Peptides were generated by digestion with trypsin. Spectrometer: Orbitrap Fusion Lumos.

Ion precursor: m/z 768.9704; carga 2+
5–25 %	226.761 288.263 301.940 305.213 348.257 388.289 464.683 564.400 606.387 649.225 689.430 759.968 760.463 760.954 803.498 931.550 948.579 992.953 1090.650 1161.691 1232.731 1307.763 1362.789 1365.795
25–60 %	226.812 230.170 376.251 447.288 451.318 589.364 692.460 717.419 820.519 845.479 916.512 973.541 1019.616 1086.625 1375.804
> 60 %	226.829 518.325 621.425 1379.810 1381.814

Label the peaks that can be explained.
y1+ +K(+304.21) at 451.32, y2+ +L at 564.40, y3+ +G at 621.43, y4+ +A at 692.46, y5+ +Q at 820.52, y6+ +Q at 948.58, y7+ +A at 1019.62, y8+ +A at 1090.65, y9+ +A at 1161.69, b1+ +(+304.21)-A at 376.25, b2+ +A at 447.29, b3+ +A at 518.33, b4+ +A at 589.36, b5+ +Q at 717.42, b6+ +Q at 845.48, b7+ +A at 916.51, b8+ +G at 973.54, b9+ +L at 1086.63, y5-NH3+ at 803.50, y6-NH3+ at 931.55, a1+ at 348.26, parent-H2O++ at 759.97, parent-NH3++ at 760.46, whole tag at 305.21

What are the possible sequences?
(+304.21)-AAAAQQAGLK(+304.21) (prob. 99%)

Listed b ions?
b1, b2, b3, b4, b5, b6, b7, b8 and b9.

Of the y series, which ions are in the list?
y1, y2, y3, y4, y5, y6, y7, y8 and y9.

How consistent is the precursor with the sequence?
m/z (calc) = 768.9713; error = -1.2 ppm.